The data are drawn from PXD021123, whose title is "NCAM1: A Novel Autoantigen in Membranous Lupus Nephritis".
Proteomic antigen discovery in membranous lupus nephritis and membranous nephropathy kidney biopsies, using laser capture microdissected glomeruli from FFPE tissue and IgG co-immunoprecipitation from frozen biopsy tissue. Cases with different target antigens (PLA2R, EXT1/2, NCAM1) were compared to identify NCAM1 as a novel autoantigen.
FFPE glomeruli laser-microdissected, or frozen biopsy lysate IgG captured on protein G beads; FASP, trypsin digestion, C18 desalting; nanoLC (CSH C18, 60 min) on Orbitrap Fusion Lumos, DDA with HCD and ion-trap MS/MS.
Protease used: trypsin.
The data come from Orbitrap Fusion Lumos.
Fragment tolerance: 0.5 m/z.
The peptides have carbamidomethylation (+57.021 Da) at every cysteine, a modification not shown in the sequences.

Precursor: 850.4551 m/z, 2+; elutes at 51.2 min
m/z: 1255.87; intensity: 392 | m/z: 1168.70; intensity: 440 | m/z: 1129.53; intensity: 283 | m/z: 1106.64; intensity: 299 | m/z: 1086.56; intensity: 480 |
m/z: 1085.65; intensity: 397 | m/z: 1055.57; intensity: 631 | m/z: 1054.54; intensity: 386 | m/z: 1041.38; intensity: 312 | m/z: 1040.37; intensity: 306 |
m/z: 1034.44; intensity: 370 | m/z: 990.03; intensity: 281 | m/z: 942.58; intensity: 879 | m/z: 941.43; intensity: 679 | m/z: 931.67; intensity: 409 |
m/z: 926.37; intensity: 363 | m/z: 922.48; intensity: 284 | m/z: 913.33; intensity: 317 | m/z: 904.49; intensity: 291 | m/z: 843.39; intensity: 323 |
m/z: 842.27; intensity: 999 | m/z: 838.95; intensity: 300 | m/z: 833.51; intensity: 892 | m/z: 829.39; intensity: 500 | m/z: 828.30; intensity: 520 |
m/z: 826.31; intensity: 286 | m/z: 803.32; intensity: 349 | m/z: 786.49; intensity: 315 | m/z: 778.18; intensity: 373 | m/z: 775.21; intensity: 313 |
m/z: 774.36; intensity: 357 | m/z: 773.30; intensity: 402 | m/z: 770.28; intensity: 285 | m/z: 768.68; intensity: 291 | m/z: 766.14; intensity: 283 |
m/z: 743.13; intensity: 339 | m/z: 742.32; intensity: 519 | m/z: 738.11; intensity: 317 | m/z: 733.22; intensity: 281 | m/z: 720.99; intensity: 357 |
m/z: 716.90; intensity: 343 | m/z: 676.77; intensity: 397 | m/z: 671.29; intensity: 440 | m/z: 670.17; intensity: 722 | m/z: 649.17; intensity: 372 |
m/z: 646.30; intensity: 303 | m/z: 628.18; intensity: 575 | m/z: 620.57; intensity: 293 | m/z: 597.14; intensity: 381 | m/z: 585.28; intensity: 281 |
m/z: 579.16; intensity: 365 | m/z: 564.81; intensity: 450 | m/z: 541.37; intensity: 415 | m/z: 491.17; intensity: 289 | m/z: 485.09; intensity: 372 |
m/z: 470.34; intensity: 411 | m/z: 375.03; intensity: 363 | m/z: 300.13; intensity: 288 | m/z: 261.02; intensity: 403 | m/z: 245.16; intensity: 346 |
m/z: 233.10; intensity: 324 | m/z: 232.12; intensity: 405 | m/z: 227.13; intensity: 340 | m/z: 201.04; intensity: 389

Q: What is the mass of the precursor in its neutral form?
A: That works out to 1698.896 Da: (m/z − 1.00728) × 2.

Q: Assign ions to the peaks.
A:
mz,ion
261.02,b2
375.03,b3
470.34,y4
541.37,y5
628.18,b6-18 or y12^2
646.30,b6
742.32,b7-17
828.30,y8
941.43,y9
1054.54,y10

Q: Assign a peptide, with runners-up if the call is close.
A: MENASLLLSSLAHVSK
Match confidence: very strong, 99%
Alternative assignments: -

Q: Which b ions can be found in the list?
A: b2, b3 and b6.

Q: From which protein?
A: Podocin (NPHS2, Q9NP85), residues 197 to 212.

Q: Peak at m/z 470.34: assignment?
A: m/z 470.34 = y4; the last 4 residues (HVSK), charge 1+.

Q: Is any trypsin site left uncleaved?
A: No missed cleavages.